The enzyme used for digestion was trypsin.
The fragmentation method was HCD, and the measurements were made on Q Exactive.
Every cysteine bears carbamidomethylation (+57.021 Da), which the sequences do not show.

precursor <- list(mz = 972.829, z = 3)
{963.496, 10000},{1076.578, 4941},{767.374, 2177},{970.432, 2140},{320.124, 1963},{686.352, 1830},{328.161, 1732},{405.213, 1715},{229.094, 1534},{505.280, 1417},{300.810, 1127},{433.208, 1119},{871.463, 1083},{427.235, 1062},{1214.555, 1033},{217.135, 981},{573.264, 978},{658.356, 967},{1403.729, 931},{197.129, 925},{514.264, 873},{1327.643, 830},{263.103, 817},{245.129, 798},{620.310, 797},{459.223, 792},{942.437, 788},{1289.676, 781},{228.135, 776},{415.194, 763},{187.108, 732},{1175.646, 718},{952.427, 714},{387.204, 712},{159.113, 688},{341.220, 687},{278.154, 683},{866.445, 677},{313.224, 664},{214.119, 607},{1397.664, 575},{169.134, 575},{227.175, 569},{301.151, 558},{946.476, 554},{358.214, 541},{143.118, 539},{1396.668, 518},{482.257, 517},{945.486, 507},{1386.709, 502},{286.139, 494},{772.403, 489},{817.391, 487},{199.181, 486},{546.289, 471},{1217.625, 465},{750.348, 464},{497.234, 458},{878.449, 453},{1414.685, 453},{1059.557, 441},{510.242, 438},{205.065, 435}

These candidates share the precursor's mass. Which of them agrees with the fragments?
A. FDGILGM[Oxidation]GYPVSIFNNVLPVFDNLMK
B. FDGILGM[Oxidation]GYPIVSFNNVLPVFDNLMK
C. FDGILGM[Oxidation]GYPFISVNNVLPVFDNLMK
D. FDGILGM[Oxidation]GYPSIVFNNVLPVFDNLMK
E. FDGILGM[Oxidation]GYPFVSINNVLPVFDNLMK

C fits best. Matches among the b and y ions: 17 for A, 17 for B, 20 for C, 17 for D and 18 for E.

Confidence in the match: confident
Ion assignments:
159.113,int SV-CO
169.134,int PV-CO
187.108,int SV
197.129,int PV
199.181,int IL-CO
205.065,int GM[Oxidation]
214.119,int VN
217.135,int PF-CO
227.175,int IL
228.135,int NL
229.094,int NN
245.129,int PF
263.103,b2
278.154,y2
286.139,int DGI
301.151,int SVN
320.124,b3
328.161,int VNN
341.220,int GILG
358.214,int PFI
405.213,a4
415.194,b4-H2O
433.208,b4
459.223,int PVFD
482.257,y8²⁺
505.280,y4
546.289,b5
573.264,int PVFDN
620.310,y5
658.356,int PFISVN
686.352,b7-CH4SO
750.348,b7
767.374,y6
866.445,y7
942.437,a9
945.486,y8-H2O
946.476,y8-NH3
952.427,b9-H2O
963.496,y8
970.432,b9
1059.557,y9-NH3
1076.578,y9
1175.646,y10
1214.555,b11
1289.676,y11
1327.643,b12
1386.709,y12-NH3
1396.668,b13-H2O
1397.664,b13-H2O M+1
1403.729,y12
1414.685,b13